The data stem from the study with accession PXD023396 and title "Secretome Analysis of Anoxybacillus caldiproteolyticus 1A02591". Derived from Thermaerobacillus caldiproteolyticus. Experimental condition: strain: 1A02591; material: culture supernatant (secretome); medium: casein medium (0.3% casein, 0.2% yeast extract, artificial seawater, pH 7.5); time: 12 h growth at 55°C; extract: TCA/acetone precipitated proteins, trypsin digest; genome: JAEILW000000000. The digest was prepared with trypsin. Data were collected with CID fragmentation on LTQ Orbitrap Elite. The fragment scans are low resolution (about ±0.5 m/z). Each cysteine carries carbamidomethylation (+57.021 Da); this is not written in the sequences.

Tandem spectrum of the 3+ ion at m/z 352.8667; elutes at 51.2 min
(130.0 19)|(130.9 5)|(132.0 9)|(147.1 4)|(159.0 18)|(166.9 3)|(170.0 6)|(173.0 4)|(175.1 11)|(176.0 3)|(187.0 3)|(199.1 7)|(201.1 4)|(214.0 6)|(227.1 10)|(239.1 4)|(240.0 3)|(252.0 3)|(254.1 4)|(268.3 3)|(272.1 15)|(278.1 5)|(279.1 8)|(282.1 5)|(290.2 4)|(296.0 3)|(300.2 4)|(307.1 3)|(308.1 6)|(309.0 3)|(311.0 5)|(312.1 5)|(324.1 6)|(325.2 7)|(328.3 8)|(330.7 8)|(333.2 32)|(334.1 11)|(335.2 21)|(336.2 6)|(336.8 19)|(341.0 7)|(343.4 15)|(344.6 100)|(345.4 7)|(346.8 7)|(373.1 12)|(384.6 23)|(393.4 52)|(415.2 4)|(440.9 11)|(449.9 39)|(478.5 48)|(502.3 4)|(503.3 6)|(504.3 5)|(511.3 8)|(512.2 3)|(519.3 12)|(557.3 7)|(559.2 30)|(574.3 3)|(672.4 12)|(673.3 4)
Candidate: TGLIGTVHMK
Chance of being right: 0.99
Calculated mass: 1055.5798 Da; Share of listed intensity explained: 34%; Bonds covered: 7 of 9; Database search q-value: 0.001; From protein: UDP-N-acetylmuramoyl-L-alanyl-D-glutamate--2,6-diaminopimelate ligase (murE, A0A7V9Z4W7); Position in protein: 130-139
Ion assignments: y1-NH3 at 130.0; y1 at 147.1; b2 at 159.0; b3 or b6^2 at 272.1; y2 at 278.1; y6^2 at 336.8; y7^2 at 393.4; y3 at 415.2; y8-H2O^2 at 440.9; y8^2 at 449.9; y9^2 at 478.5; y6 at 672.4; y6+i at 673.3